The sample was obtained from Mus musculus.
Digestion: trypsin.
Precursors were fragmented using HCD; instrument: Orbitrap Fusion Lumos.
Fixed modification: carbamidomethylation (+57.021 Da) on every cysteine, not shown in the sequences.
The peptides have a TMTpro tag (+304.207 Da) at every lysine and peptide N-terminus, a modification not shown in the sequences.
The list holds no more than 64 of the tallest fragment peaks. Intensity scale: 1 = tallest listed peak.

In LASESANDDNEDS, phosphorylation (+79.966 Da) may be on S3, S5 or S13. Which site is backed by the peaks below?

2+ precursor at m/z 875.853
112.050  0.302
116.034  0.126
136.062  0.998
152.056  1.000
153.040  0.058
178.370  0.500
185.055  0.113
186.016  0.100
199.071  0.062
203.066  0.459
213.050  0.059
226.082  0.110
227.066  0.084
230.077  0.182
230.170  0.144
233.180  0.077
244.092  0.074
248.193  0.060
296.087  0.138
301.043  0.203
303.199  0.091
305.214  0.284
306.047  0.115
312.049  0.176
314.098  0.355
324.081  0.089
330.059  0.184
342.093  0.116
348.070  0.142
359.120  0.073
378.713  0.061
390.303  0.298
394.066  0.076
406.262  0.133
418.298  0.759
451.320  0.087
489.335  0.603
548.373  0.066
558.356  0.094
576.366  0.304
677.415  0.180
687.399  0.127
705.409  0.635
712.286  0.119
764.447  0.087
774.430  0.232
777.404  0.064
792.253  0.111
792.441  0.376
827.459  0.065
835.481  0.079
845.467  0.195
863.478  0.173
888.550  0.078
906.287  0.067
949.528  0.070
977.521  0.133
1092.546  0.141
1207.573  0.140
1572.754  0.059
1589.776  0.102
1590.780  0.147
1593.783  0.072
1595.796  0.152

The site of modification is S13; the peptide is LASESANDDNEDS[Phospho]. Fits S13, not S5: y2 at 301.043, b5 at 792.441 and b6 at 863.478. Placement on S13 fits b3 at 576.366, b4 at 705.409 and b5 at 792.441; placement on S3 does not.

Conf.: 0.99
Marked peaks: 186.02 y1, 301.04 y2, 418.30 b1, 489.34 b2, 576.37 b3, 705.41 b4, 792.44 b5, 863.48 b6, 977.52 b7, 1092.55 b8, 1207.57 b9, 203.07 y2-98, 558.36 b3-18, 687.40 b4-18, 774.43 b5-18, 845.47 b6-18, 390.30 a1, 548.37 a3, 677.42 a4, 764.45 a5, 835.48 a6, 949.53 a7, 226.08 int. NE-18, 230.08 int. ND, 244.09 int. NE, 359.12 int. DNE, 305.21 intact tag